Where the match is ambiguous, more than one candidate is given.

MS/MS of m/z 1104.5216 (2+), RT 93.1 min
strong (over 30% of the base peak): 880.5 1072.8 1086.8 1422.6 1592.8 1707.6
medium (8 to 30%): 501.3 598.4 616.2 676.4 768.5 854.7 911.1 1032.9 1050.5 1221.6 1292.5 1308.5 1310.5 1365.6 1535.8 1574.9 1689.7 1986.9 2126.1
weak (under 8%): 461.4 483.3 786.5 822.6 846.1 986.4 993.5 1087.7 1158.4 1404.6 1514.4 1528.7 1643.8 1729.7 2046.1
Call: GSGWLN[Deamidated]GLGGSGNGLGM[Oxidation]GSASGLGK
Confidence: 0.99
Could also be: none
Modified residues: deamidation on N6 and oxidation on M17 | Formula: C91H146N28O34S | Theoretical neutral mass: 2207.0277 Da | Intensity explained: 74% | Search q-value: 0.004 | Organism: Trichonephila clavipes | Precursor neutral mass: 2207.029 Da | Order not shown by the fragments: G1-S2, G3-W4, G12-N13, G16-M17, G18-A20, S21-K25
Peak annotations: y(5)+ at 461.4 | b(5)-H2O+ at 483.3 | b(5)+ at 501.3 | b(6)+ at 616.2 | y(8)+ at 676.4 | y(18)++ or b(8)-H2O+ at 768.5 | b(8)+ at 786.5 | y(20)++ at 854.7 | y(10)+ at 880.5 | y(21)++ at 911.1 | y(11)+ at 993.5 | y(23)++ at 1032.9 | y(12)+ at 1050.5 | b(13)+ at 1158.4 | y(14)+ at 1221.6 | y(15)+ at 1308.5 | b(15)-H2O+ at 1310.5 | y(16)+ at 1365.6 | y(17)-H2O+ at 1404.6 | y(17)+ at 1422.6 | y(18)+ at 1535.8 | y(19)+ at 1592.8 | y(20)-H2O+ at 1689.7 | y(20)+ at 1707.6 | b(20)-H2O+ at 1729.7 | b(23)-H2O+ at 1986.9 | y(23)-H2O+ at 2046.1

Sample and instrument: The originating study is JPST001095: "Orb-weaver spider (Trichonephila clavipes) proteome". Organism(s): Trichonephila clavipes. Conditions of this sample: material: dragline silk. Digestion of the proteins employed trypsin. Instrument | LTQ Orbitrap. Fragment tolerance: 0.5 m/z.